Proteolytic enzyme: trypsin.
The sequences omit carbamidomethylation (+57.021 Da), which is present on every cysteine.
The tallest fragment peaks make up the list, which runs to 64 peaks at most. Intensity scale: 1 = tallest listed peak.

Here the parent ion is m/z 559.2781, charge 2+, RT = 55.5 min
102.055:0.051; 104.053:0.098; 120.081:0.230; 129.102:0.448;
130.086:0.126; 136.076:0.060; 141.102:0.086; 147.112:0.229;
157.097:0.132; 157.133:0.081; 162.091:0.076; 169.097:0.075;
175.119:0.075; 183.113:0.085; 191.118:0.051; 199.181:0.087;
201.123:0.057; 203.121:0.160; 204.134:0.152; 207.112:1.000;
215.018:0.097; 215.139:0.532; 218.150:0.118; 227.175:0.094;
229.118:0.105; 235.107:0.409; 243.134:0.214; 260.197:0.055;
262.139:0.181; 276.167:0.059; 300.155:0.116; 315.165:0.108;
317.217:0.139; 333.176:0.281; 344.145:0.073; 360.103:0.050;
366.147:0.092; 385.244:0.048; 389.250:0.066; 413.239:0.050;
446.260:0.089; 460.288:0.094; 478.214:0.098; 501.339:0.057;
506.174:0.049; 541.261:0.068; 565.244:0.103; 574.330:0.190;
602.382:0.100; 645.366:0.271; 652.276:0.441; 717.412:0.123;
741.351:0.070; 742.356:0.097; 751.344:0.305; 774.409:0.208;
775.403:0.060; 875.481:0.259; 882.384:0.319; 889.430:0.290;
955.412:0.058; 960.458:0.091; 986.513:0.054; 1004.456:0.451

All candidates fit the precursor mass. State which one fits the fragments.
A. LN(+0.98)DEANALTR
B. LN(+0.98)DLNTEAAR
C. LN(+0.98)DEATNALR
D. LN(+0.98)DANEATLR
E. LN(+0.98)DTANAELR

Select A (LN(+0.98)DEANALTR). Number of matched b and y ions: 11 for A, 6 for B, 8 for C, 8 for D and 6 for E.

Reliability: very high
Explained peaks: y9 = 1004.456 | y8 = 889.430 | y6 = 645.366 | y7 = 774.409 | y5 = 574.330 | b2 = 229.118 | y4 = 460.288 | y1 = 175.119 | b3 = 344.145 | y3 = 389.250 | y2 = 276.167 | a2 = 201.123 | imm E = 102.055